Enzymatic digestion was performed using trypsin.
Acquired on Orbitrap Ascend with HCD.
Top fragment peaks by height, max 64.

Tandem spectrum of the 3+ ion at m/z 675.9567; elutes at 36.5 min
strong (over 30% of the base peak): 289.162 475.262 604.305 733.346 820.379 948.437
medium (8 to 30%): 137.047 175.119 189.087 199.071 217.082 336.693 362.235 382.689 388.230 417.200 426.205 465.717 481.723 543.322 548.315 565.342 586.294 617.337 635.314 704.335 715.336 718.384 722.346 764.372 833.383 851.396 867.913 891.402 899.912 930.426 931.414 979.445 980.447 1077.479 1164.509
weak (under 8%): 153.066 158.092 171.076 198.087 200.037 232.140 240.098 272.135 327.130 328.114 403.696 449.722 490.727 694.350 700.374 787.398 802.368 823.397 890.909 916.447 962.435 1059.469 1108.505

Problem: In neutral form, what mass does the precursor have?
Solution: 2024.848 Da, where the mass equals 3 times (m/z − 1.00728).

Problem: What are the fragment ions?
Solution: 158.092 -> y1-NH3, 175.119 -> y1, 189.087 -> internal-SE-CO, 199.071 -> internal-SE-H2O, 217.082 -> internal-SE, 232.140 -> y2, 272.135 -> y3-NH3, 289.162 -> y3, 362.235 -> b1, 388.230 -> y4, 465.717 -> y9-H2O^2, 475.262 -> y5, 548.315 -> b2, 586.294 -> y6-H2O, 604.305 -> y6, 617.337 -> b3-H3PO4, 715.336 -> y7-H2O, 733.346 -> y7, 764.372 -> b4-H3PO4, 802.368 -> y8-H2O, 820.379 -> y8, 851.396 -> b5-H3PO4, 930.426 -> y9-H2O, 931.414 -> y9-NH3, 948.437 -> y9, 980.447 -> b6-H3PO4, 1059.469 -> y10-H2O, 1077.479 -> y10, 1108.505 -> b7-H3PO4, 1164.509 -> y11

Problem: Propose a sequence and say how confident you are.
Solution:
- (tmtpro)-GWS(ph)M(ox)SEQSEESVGGR	very strong, 99%

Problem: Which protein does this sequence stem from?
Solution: LIM domain and actin-binding protein 1 (LIMA1, Q9UHB6), residues 615 to 629.